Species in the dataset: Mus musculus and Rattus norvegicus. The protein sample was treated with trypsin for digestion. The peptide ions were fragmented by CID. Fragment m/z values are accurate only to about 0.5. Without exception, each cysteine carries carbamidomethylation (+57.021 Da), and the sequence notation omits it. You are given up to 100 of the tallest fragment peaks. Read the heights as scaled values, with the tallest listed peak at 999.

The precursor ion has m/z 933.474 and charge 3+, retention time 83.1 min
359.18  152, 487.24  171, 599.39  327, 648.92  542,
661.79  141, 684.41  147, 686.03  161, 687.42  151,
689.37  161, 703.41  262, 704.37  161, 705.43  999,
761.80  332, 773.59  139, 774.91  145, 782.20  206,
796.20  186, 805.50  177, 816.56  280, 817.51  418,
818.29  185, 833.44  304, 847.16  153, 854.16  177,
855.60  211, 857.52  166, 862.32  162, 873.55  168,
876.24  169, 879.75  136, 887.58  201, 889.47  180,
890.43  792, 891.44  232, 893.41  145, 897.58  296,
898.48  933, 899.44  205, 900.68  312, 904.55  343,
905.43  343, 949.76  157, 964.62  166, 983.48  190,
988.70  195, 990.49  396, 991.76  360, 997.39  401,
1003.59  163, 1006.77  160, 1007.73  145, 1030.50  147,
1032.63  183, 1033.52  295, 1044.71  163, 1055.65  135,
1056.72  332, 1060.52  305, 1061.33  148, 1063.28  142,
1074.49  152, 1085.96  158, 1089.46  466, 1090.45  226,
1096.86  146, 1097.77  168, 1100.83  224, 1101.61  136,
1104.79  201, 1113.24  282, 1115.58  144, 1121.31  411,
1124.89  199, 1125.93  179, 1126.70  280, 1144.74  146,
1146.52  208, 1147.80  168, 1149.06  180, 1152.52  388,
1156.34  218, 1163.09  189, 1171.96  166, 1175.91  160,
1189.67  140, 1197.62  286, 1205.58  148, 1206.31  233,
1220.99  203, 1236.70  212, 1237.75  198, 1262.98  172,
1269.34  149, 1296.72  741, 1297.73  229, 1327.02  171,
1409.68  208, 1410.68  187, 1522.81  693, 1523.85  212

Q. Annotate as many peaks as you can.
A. y3 (359.18), y4 (487.24), b12++ (599.39), b13++ (648.92), y6-H2O (687.42), y6 or b14++ (705.43), b15++ (761.80), b16++ (805.50), y7 (833.44), b18-H2O++ (889.47), y8 (890.43), y8 isotope (891.44), b18++ or b9 (898.48), b20++ (983.48), b10 (997.39), y9 (1003.59), y10 (1060.52), y10 isotope (1061.33), b22++ (1121.31), b23-H2O++ (1147.80), y11 (1189.67), b12 (1197.62), b13 (1296.72), b13 isotope (1297.73), b14 (1409.68), b14 isotope (1410.68), b15 (1522.81), b15 isotope (1523.85)

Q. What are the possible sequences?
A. [-17.0265]-QFHGSASSLVEAVLISEGLGQFAQDPK (0.99)

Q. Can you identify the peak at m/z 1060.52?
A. It is y10 at m/z 1060.52: the last 10 residues (GLGQFAQDPK), charge 1+.